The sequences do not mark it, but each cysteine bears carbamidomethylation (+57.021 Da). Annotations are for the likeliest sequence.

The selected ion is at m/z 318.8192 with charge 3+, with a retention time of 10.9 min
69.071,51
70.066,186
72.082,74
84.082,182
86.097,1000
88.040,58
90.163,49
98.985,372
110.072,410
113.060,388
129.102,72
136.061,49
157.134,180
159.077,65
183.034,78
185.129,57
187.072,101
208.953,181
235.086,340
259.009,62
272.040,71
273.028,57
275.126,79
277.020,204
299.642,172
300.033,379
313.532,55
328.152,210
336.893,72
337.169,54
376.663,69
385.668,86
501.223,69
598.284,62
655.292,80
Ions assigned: 501.223 = y4, 598.284 = y5 +P, 299.642 = y5^2, 655.292 = y6 +G, 328.152 = y6^2, 385.668 = y7^2 +D, 185.129 = b2 +LA, 129.102 = y1-18, 376.663 = y7-18^2, 157.134 = a2, 159.077 = internal-AD-28, 187.072 = internal-AD, 70.066 = P immonium, 84.082 = K-17 immonium, 86.097 = L/I immonium, 88.040 = D immonium, 110.072 = H immonium
Possible identities:
#1 LADGPGHCK (confidence 90%)
Calculated monoisotopic mass: 953.4389 Da | Intensity explained: 54% | Bond coverage: 4 of 8 | Protein's organism: Homo sapiens | Observed mass: 953.436 Da | Order not shown by the fragments: L1-A2, G6-K9

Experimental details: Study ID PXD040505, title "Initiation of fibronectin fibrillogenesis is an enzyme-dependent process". The sample was prepared from Homo sapiens. The enzyme used for digestion was trypsin. Fragmentation | HCD.